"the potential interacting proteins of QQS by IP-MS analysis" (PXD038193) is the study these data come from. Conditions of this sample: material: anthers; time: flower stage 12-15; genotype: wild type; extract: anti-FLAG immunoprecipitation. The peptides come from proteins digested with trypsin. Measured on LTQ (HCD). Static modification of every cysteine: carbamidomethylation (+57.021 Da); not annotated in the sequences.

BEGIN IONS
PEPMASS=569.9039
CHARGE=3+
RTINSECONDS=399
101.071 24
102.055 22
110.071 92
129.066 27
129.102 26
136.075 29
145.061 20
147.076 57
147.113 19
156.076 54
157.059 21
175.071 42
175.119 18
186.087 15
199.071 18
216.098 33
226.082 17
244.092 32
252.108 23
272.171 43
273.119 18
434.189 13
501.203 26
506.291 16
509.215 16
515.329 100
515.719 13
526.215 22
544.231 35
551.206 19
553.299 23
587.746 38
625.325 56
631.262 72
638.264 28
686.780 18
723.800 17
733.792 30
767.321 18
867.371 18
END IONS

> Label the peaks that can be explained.
| m/z | ion |
|---|---|
| 110.071 | H immonium |
| 631.262 | y13^2 |
| 147.076 | a2 |
| 156.076 | y1 |
| 175.071 | b2 |
| 587.746 | y12^2 |
| 544.231 | y11^2 |
| 216.098 | QS internal |
| 244.092 | b3-H2O |
| 136.075 | Y immonium |
| 638.264 | y7 |
| 501.203 | y6 |
| 101.071 | Q immonium |
| 157.059 | b2-H2O |
| 145.061 | SG internal |
| 273.119 | SGQ internal |
| 686.780 | y14-NH3^2 |
| 767.321 | y16^2 |
| 867.371 | y9 |
| 723.800 | y15^2 |
| 186.087 | GQ internal |
| 515.719 | y10^2 |
| 434.189 | y9^2 |

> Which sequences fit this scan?
SSSGQSSGYTQHGSGSGH (very strong)

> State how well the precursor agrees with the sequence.
From the calculated m/z, 569.9033, an error of +1.1 ppm follows.